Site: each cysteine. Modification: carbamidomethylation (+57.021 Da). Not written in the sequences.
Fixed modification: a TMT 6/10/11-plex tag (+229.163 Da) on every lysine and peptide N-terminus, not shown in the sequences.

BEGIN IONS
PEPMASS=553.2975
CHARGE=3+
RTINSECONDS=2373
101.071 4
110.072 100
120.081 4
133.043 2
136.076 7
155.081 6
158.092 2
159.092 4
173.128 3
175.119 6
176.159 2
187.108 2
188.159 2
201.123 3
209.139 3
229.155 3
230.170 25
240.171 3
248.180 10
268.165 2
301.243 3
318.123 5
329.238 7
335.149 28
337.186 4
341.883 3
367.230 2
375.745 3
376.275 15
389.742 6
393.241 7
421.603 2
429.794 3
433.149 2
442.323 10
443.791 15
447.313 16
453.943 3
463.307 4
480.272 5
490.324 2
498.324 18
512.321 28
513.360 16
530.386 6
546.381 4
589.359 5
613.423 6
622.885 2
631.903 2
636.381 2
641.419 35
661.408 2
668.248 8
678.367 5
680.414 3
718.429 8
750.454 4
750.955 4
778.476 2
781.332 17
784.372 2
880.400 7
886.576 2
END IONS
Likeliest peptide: VIAQHVLSMDCR
Estimated confidence: confident
Modifications: only the fixed ones
Calculated mass: 1656.8643 Da
Mass error: +3.9 ppm
Cleavages seen: 9 of 11
Organism: Homo sapiens
Residues whose order the peaks leave open: S8-D10
Ions assigned:
101.071 imm Q
110.072 imm H
133.043 imm C(cam)
158.092 y1-NH3
173.128 internal LS-CO
175.119 y1
201.123 internal LS
230.170 intact tag
301.243 a1
318.123 y2-NH3
329.238 b1
335.149 y2
389.742 b5^2+
433.149 y3-NH3
442.323 b2
513.360 b3
613.423 a4
641.419 b4
668.248 y5
778.476 b5
781.332 y6
880.400 y7

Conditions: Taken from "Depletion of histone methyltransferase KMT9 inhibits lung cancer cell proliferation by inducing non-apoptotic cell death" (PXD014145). Source organism: Homo sapiens. Experimental condition: strain: A549; material: cells; time: 3 days after transfection; medium: DMEM with 10% fetal calf serum; mixed conditions: siControl and siKMT9alpha knock-down, 4 replicates each. Peptides were produced with trypsin as the protease. How were the spectra acquired? On Q Exactive, using HCD.